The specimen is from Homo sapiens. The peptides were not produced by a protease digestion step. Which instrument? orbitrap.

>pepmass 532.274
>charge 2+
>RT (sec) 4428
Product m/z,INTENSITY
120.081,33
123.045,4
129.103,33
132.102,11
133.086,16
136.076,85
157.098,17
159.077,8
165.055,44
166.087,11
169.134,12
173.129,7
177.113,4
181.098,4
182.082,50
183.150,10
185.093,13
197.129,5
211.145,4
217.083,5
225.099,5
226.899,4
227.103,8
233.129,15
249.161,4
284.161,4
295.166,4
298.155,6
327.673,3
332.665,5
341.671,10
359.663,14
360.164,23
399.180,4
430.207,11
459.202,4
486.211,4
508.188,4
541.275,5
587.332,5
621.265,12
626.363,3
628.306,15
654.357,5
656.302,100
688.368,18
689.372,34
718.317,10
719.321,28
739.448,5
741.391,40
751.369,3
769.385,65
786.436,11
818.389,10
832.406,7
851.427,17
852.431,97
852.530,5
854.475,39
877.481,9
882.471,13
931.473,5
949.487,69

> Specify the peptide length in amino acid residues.
Residue count: 9.

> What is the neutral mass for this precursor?
Neutral mass = 2 × (m/z − 1.00728) = 1062.533 Da.

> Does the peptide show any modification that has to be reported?
No, there is none to report.

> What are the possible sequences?
DASRPELLY (confidence 0.99)

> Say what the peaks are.
136.076 → Y immonium
159.077 → a2
182.082 → y1
295.166 → y2
430.207 → b4
628.306 → a6
656.302 → b6
741.391 → a7
751.369 → b7-H2O
769.385 → b7
854.475 → a8
877.481 → y7
882.471 → b8

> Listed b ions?
b4, b6, b7 and b8.

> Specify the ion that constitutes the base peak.
The peak at m/z 656.302 is assigned to b6, which represents the first 6 residues (DASRPE), charge 1+.

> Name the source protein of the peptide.
Alpha-1,3-mannosyl-glycoprotein 2-beta-N-acetylglucosaminyltransferase (MGAT1, P26572), residues 251 to 259.

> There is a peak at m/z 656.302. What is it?
Identity of m/z 656.302: b6 - the first 6 residues (DASRPE), charge 1+.